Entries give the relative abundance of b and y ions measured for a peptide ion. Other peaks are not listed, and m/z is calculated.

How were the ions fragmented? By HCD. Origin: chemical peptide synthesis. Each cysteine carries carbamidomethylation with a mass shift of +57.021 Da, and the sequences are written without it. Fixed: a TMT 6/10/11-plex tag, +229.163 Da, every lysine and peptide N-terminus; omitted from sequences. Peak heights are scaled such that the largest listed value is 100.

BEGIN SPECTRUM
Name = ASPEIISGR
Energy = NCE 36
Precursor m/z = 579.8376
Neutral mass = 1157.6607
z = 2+
          mz    Rel. Int.   Annotation
     175.119           27           y1
     232.140            7           y2
     301.207           35           b1
     319.172            9           y3
     386.222            2       y7(2+)
     388.239           37           b2
     432.257            9           y4
     545.341           35           y5
     614.335           93           b4
     674.383            4           y6
     727.419          100           b5
     771.436           61           y7
     840.503           38           b6
     858.468           55           y8
     927.535           12           b7
     984.556           21           b8
END SPECTRUM

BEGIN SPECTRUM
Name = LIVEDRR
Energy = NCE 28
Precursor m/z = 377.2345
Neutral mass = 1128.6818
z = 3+
          mz    Rel. Int.   Annotation
     166.114           73       y2(2+)
     175.119           15           y1
     223.627          100       y3(2+)
     288.148            1       y4(2+)
     331.220            5           y2
     337.683            2       y5(2+)
     343.254           19           b1
     394.225            6       y6(2+)
     446.247            2           y3
     456.338           36           b2
     478.292            7       b6(2+)
     555.407           14           b3
     575.290            2           y4
     684.449           25           b4
     799.476           19           b5
END SPECTRUM

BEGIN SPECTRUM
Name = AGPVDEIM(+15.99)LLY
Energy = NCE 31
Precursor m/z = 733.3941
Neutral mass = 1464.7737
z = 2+
          mz    Rel. Int.   Annotation
     182.081            3           y1
     295.165            7           y2
     301.207            1           b1
     358.229            2           b2
     554.350           24           b4
     669.377           24           b5
     797.411            2           y6
     798.419          100           b6
     911.504           49           b7
    1058.539           47           b8
    1171.623           14           b9
END SPECTRUM

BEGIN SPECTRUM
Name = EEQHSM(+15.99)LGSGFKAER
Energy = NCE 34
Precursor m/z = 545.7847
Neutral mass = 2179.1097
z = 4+
          mz    Rel. Int.   Annotation
     175.119           38           y1
     304.162            1           y2
     359.213           10           b1
     366.732            2       y4(2+)
     375.199            3           y3
     377.190           62       b4(2+)
     420.706           57       b5(2+)
     447.578            1      y10(3+)
     468.777           10       y6(2+)
     476.589            3      y11(3+)
     488.255           50           b2
     494.224           26       b6(2+)
     512.293           18       y7(2+)
     522.275           13      y12(3+)
     540.804          100       y8(2+)
     550.766            9       b7(2+)
     564.961            6      y13(3+)
     579.277            3       b8(2+)
     597.346           72       y9(2+)
     602.647            7      b12(3+)
     607.975            2      y14(3+)
     616.314           91           b3
     626.326            6      b13(3+)
     669.340           10      b14(3+)
     670.863           23      y10(2+)
     714.379           32      y11(2+)
     753.373           11           b4
     782.909            2      y12(2+)
     840.405            1           b5
    1080.600            1           y8
END SPECTRUM

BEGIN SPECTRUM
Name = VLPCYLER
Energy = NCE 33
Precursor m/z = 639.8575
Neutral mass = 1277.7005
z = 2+
          mz    Rel. Int.   Annotation
     175.119           94           y1
     304.162            5           y2
     329.239          100           b1
     417.246            3           y3
     419.200            4       y6(2+)
     442.323           70           b2
     475.742            1       y7(2+)
     539.375            1           b3
     580.309            3           y4
     699.406           15           b4
     740.340            1           y5
     837.392           30           y6
     862.469           13           b5
     950.476           21           y7
     975.553            7           b6
    1104.596            9           b7
END SPECTRUM